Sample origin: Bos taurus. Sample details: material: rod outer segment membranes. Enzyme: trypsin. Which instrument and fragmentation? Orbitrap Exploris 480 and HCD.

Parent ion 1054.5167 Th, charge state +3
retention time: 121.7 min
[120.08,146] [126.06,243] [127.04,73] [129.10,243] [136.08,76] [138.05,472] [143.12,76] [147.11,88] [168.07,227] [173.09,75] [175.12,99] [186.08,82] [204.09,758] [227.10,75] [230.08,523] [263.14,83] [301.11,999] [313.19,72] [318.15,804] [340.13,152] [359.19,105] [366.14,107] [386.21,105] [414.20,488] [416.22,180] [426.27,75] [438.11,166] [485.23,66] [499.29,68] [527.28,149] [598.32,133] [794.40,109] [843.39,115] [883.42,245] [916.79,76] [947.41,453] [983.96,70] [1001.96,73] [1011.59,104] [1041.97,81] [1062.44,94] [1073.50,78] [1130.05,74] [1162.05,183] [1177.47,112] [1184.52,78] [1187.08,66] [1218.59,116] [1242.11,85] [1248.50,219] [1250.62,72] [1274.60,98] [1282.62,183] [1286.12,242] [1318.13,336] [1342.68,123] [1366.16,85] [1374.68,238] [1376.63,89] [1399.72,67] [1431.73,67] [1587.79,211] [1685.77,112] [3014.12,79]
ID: DNALLAQLIQDKLDAYKADDPTM[Oxidation]GEGPDK, probability 99%
Theoretical neutral mass: 3160.5234 Da
Precursor error: +1.5 ppm
Share of listed intensity explained: 52%
Bonds covered: 15 of 28
Taxon: Bos taurus
Order not fixed by the main ion series: D1-N2, I9-D11, K12-K17, P21-E25, P27-D28
Fragment assignments:
[120.08,146][n/a] [126.06,243][n/a] [127.04,73][n/a] [129.10,243][y1-H2O] [136.08,76][imm Y] [138.05,472][n/a] [143.12,76][n/a] [147.11,88][y1] [168.07,227][n/a] [173.09,75][n/a] [175.12,99][n/a] [186.08,82][n/a] [204.09,758][n/a] [227.10,75][n/a] [230.08,523][b2] [263.14,83][n/a] [301.11,999][b3] [313.19,72][internal-LAQ] [318.15,804][n/a] [340.13,152][n/a] [359.19,105][y3] [366.14,107][n/a] [386.21,105][a4] [414.20,488][b4] [416.22,180][y4] [426.27,75][internal-LLAQ] [438.11,166][n/a] [485.23,66][n/a] [499.29,68][a5] [527.28,149][b5] [598.32,133][b6] [794.40,109][n/a] [843.39,115][n/a] [883.42,245][y9-CH4SO] [916.79,76][n/a] [947.41,453][y9] [983.96,70][y18(2+)] [1001.96,73][n/a] [1011.59,104][n/a] [1041.97,81][n/a] [1062.44,94][y10] [1073.50,78][n/a] [1130.05,74][y21-CH4SO(2+)] [1162.05,183][y21(2+)] [1177.47,112][y11] [1184.52,78][n/a] [1187.08,66][n/a] [1218.59,116][y22(2+)] [1242.11,85][n/a] [1248.50,219][y12] [1250.62,72][y23-CH4SO(2+)] [1274.60,98][n/a] [1282.62,183][y23(2+)] [1286.12,242][n/a] [1318.13,336][y24(2+)] [1342.68,123][y25-CH4SO(2+)] [1366.16,85][y25-NH3(2+)] [1374.68,238][y25(2+)] [1376.63,89][n/a] [1399.72,67][n/a] [1431.73,67][n/a] [1587.79,211][n/a] [1685.77,112][n/a] [3014.12,79][n/a]